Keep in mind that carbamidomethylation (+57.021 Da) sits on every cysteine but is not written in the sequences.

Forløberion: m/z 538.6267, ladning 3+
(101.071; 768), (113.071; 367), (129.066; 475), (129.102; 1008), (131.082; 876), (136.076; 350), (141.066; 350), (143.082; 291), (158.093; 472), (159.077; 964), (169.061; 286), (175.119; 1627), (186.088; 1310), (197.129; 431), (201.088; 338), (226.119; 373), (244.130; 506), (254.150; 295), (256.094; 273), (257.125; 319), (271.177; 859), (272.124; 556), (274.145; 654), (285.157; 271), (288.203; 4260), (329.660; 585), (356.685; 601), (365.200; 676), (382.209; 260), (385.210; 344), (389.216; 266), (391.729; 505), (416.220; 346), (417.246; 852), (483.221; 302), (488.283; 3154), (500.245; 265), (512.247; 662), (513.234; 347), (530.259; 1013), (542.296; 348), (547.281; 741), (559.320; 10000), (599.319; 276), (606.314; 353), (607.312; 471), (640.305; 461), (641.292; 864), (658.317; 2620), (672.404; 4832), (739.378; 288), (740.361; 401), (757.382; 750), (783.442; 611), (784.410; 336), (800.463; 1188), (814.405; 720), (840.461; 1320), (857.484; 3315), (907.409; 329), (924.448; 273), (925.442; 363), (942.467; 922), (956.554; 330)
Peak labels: 101.071 = Imm-Q | 131.082 = a2 | 141.066 = b2-18 | 143.082 = AA internal | 158.093 = y1-17 | 159.077 = b2 | 175.119 = y1 | 186.088 = GQ internal | 201.088 = AE internal | 244.130 = DK internal | 256.094 = b3-18 | 257.125 = QQ internal | 271.177 = y2-17 | 272.124 = AAE internal | 285.157 = QVG internal | 288.203 = y2 | 329.660 = b6^2 | 385.210 = IAAE internal | 391.729 = y7-18^2 | 417.246 = y3 | 488.283 = y4 | 500.245 = DKQQ internal | 512.247 = b5-18 | 513.234 = b5-17 | 530.259 = b5 | 542.296 = y5-17 | 559.320 = y5 | 599.319 = b12^2 | 640.305 = b6-18 | 641.292 = b6-17 | 658.317 = b6 | 672.404 = y6 | 739.378 = b7-18 | 740.361 = b7-17 | 757.382 = b7 | 783.442 = y7-17 | 800.463 = y7 | 814.405 = b8 | 840.461 = y8-17 | 857.484 = y8 | 924.448 = b9-18 | 925.442 = b9-17 | 942.467 = b9 | 956.554 = y9
Likeliest peptide: GTDKQQVGQIAAEIR
Confidence in the match: confident, 99%
Other candidates: none
Precursor mass error: +3.1 ppm
Matched intensity: 85%
Order not shown by the fragments: G1-T2, D3-Q5

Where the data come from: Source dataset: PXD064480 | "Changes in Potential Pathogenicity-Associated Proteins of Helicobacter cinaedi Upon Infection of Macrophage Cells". Sampled organism(s): Helicobacter cinaedi CCUG 18818 = ATCC BAA-847. Conditions of this sample: strain: ATCC BAA-847. The protease used was trypsin. MS/MS acquired on Q Exactive HF.